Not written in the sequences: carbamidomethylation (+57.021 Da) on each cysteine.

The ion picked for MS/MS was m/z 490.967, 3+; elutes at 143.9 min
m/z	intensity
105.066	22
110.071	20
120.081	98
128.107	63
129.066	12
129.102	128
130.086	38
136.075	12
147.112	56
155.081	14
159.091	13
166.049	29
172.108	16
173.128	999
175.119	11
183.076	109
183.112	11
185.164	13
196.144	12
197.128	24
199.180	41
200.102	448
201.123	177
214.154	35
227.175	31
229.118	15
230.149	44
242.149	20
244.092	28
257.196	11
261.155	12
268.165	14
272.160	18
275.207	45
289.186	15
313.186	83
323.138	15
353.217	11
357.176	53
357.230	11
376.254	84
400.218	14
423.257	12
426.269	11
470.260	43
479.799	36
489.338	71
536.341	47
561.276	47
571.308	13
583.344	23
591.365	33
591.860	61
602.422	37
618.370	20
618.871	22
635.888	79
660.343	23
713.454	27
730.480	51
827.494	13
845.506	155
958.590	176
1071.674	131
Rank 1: SIAQILDQLLTKK
Confidence in the match: 99%
Modified residues: none
Elemental formula: C66H119N17O20
Theoretical neutral mass: 1469.8817 Da
Share of listed intensity explained: 84%
Cleavages seen: 11 of 12
Order not fixed by the main ion series: S1-I2
Fragment ions: 147.112 -> y1 | 275.207 -> y2 | 376.254 -> y3 | 489.338 -> y4 | 602.422 -> y5 | 730.480 -> y6 | 845.506 -> y7 | 423.257 -> y7^2 | 958.590 -> y8 | 479.799 -> y8^2 | 1071.674 -> y9 | 536.341 -> y9^2 | 635.888 -> y11^2 | 201.123 -> b2 | 272.160 -> b3 | 400.218 -> b4 | 129.102 -> y1-H2O | 130.086 -> y1-NH3 | 257.196 -> y2-H2O | 713.454 -> y6-NH3 | 357.230 -> y6-NH3^2 | 827.494 -> y7-H2O | 591.365 -> y10-H2O^2 | 591.860 -> y10-NH3^2 | 183.112 -> b2-H2O | 173.128 -> a2 | 172.108 -> int AQ-CO | 199.180 -> int IL-CO | 200.102 -> int AQ | 214.154 -> int QI-CO | 227.175 -> int IL | 229.118 -> int LD | 230.149 -> int TK | 242.149 -> int QI | 244.092 -> int DQ | 313.186 -> int IAQ | 357.176 -> int LDQ | 426.269 -> int IAQI | 470.260 -> int QILD

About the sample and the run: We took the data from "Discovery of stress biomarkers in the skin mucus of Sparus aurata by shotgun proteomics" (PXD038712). Taxon: Sparus aurata. Proteins were cut into peptides with trypsin. What were the spectra measured on? Q Exactive.